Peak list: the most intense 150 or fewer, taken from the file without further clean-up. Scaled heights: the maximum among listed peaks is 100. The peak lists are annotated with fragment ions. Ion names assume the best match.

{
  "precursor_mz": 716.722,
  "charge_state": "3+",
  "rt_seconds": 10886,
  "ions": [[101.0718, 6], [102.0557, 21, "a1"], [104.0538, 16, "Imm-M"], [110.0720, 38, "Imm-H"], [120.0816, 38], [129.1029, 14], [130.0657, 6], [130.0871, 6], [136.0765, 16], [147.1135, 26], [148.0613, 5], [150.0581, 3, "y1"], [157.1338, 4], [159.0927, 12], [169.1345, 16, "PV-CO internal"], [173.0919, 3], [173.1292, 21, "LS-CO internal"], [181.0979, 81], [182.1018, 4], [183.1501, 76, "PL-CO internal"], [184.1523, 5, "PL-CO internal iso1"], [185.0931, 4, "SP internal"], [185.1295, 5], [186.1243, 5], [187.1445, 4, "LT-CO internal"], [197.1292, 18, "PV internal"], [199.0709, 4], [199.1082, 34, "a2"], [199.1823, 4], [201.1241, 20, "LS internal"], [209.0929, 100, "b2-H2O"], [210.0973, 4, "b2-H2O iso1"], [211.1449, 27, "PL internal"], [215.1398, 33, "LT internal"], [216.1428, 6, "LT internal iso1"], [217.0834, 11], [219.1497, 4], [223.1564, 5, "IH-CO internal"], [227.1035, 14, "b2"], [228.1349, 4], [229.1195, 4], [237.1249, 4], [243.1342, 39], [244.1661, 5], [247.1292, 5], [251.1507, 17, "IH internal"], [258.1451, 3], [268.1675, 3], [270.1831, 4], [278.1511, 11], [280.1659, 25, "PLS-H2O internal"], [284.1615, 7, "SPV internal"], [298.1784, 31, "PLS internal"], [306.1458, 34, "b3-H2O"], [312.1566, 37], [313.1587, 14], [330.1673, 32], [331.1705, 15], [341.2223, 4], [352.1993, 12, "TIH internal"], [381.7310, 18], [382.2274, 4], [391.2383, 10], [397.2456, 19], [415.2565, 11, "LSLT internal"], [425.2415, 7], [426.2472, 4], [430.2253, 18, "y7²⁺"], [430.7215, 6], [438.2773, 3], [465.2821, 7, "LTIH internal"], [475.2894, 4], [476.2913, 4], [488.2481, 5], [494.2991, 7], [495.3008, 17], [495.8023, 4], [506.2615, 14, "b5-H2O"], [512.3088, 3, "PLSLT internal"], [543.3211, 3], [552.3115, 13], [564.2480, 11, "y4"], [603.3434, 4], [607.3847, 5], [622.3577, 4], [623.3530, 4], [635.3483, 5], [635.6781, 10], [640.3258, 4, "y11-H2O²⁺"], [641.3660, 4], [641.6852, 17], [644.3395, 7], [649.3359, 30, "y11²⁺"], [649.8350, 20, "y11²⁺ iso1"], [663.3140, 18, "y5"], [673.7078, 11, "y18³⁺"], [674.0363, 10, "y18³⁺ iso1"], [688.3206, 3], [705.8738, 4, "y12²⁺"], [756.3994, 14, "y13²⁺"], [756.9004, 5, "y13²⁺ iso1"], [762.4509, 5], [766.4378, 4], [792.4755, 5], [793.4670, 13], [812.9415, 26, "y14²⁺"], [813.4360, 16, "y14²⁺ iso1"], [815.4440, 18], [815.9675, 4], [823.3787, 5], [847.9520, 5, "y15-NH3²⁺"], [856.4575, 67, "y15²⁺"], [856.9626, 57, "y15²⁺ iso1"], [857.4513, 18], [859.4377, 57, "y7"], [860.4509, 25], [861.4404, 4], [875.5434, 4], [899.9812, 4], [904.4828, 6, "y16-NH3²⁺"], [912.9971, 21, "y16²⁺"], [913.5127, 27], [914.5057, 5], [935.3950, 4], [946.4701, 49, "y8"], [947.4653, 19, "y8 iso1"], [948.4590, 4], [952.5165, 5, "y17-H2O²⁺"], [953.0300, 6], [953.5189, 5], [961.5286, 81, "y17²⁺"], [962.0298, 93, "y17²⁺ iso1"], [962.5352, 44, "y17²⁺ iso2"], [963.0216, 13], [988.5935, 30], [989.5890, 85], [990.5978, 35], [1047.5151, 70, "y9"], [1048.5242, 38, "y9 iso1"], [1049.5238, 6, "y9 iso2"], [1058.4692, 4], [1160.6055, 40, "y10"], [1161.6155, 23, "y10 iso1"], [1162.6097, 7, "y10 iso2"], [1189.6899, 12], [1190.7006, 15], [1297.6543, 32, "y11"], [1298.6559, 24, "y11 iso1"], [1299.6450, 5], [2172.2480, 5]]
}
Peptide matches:
* EPPLSLTIHLTSPVVREEM	high
Formula: C95H158N24O30S
Cleavages seen: 15 of 18
Organism: Homo sapiens
Residues whose order the peaks leave open: P13-V14, R16-E18

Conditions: Source organism: Homo sapiens. Conditions of this sample: method: Q Exactive, LC-MS/MS. Fragmentation used: HCD.